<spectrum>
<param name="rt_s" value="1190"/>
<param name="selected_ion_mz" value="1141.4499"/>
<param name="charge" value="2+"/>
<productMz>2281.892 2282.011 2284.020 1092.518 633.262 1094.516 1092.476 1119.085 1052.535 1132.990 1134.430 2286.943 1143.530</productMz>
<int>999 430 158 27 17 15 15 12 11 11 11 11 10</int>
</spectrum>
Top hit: NNFGAEPPHQNGEC[+57.0215]Y[+79.9663]PNEK
Confidence in the match: tentative
Observed mass: 2280.885 Da
Peaks accounted for: [(633.262, "b6+"), (1092.476, "b10+"), (2281.892, "prec+")]

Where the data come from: Species of origin: Homo sapiens. The sample: strain: HEK293T; material: cell lysate; extract: TiO2 phosphopeptide enrichment. Peptides were produced with trypsin as the protease.